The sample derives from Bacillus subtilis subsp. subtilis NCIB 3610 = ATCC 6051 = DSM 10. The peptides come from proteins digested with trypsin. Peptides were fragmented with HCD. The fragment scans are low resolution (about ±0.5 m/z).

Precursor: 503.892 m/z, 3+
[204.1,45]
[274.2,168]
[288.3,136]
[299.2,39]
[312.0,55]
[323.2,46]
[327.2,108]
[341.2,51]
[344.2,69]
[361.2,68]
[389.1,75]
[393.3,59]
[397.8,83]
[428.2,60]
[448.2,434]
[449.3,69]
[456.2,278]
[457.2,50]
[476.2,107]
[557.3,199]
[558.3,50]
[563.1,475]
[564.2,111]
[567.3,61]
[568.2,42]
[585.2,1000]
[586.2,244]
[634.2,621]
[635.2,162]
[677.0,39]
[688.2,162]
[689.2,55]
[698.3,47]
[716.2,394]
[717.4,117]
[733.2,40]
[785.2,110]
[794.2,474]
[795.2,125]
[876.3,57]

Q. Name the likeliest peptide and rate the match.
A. RGLEEMC(+57.02)ADSWR
Conf.: very strong

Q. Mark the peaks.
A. y2 at 361.2; y3 at 448.2; y4 at 563.1; y5 at 634.2; y6 at 794.2; y6(2+) at 397.8; b3 at 327.2; b4 at 456.2; b5 at 585.2; b6 at 716.2; b7 at 876.3; b5-H2O at 567.3; b6-H2O at 698.3; a3 at 299.2; a5 at 557.3; y3 isotope at 449.3; b4 isotope at 457.2; y4 isotope at 564.2; b5 isotope at 586.2; y5 isotope at 635.2; b6 isotope at 717.4; y6 isotope at 795.2

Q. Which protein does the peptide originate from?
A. UDP-glucose 4-epimerase (galE, P55180), residues 315 to 326.

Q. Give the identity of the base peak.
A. The ion at m/z 585.2 is b5, corresponding to the first 5 residues (RGLEE), charge 1+.